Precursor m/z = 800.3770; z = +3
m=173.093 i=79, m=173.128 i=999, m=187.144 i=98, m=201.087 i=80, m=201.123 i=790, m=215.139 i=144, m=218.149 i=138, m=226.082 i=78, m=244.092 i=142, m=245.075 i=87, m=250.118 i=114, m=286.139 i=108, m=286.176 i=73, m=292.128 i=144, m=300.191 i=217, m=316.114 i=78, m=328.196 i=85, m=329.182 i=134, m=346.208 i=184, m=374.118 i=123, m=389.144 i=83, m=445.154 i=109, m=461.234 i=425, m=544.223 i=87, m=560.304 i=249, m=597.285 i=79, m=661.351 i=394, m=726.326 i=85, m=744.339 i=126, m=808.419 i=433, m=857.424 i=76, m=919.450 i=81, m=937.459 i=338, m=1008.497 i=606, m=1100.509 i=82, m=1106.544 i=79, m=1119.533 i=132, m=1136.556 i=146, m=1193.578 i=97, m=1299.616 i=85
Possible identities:
1. TVVADEELENYQAEFTVDQAK (confidence 99%)
PTMs: none
Calculated monoisotopic mass: 2398.1176 Da
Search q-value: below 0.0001
Measured neutral mass: 2398.109 Da
Ions assigned: 173.128: a2, 201.123: b2, 1008.497: y9, 808.419: y7, 461.234: y4, 661.351: y6, 937.459: y8, 560.304: y5, 300.191: b3, 346.208: y3, 1136.556: y10, 292.128: internal YQ, 244.092: internal EN, 218.149: y2, 329.182: y3-NH3, 1119.533: y10-NH3, 744.339: b7, 374.118: internal DEE, 445.154: internal ADEE, 286.139: internal VAD, 245.075: internal DE, 726.326: b7-H2O, 1299.616: y11, 328.196: y3-H2O, 1100.509: b10, 919.450: y8-H2O, 201.087: internal AE, 597.285: b6-H2O, 173.093: internal AE-CO, 226.082: internal EN-H2O, 316.114: internal ADE, 857.424: b8

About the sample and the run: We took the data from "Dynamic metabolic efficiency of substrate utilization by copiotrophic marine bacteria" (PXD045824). The study's record names Alteromonas macleodii and Ruegeria pomeroyi DSS-3. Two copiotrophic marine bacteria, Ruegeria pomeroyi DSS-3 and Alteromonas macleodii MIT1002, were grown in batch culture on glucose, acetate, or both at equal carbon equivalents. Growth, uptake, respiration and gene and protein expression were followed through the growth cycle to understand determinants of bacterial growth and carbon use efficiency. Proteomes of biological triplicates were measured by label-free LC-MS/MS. Experimental condition: strain: DSS-3; material: cells; medium: acetate. The protease used was trypsin. Mass spectrometer: Orbitrap Fusion.